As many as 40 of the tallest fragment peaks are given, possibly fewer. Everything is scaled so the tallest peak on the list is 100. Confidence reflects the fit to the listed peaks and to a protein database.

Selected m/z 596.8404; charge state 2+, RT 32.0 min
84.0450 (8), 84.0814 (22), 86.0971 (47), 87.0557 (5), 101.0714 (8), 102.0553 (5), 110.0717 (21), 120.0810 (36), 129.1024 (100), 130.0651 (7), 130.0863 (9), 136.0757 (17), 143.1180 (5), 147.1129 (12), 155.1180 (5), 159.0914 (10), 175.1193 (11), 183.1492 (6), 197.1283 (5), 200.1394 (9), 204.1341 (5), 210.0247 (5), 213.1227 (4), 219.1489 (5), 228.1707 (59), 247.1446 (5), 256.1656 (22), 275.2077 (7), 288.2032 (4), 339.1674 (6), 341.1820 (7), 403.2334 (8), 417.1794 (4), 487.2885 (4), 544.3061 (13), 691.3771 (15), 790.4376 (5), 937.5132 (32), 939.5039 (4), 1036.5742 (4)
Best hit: [Carbamidomethyl]-VVFVFGPDKK
Chance of being right: 0.85
Molecular formula: C58H89N13O14
Error: +0.9 ppm
Share of listed intensity explained: 65%
Protein: Peroxiredoxin-6 (PRDX6, P30041)
Neutral mass: 1191.666 Da
Order not fixed by the main ion series: P7-D8
Fragment matches:
84.0450 8 none
84.0814 22 Imm-K-NH3
86.0971 47 none
87.0557 5 none
101.0714 8 none
102.0553 5 none
110.0717 21 none
120.0810 36 Imm-F
129.1024 100 a(1)+
130.0651 7 none
130.0863 9 y(1)-NH3+
136.0757 17 none
143.1180 5 none
147.1129 12 y(1)+
155.1180 5 none
159.0914 10 none
175.1193 11 none
183.1492 6 none
197.1283 5 none
200.1394 9 none
204.1341 5 none
210.0247 5 none
213.1227 4 none
219.1489 5 int. VF-CO
228.1707 59 a(2)+
247.1446 5 int. VF
256.1656 22 b(2)+
275.2077 7 y(2)+
288.2032 4 none
339.1674 6 none
341.1820 7 int. PDK
403.2334 8 b(3)+
417.1794 4 int. FGPD
487.2885 4 y(4)+
544.3061 13 y(5)+
691.3771 15 y(6)+
790.4376 5 y(7)+
937.5132 32 y(8)+
939.5039 4 none
1036.5742 4 y(9)+

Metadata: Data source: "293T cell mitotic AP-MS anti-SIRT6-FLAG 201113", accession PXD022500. Taxon: Homo sapiens. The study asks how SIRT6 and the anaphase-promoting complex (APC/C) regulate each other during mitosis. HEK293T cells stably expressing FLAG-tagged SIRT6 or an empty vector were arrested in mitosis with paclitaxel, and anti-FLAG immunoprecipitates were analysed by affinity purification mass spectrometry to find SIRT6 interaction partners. Sample conditions: strain: HEK293T; material: cells; treatment: paclitaxel (mitotic arrest); time: mitosis; medium: DMEM with 10% fetal bovine serum; extract: anti-FLAG immunoprecipitation, in-gel digest. Digestion enzyme: trypsin. Mass spectrometer: Q Exactive HF. Fragmentation method: HCD.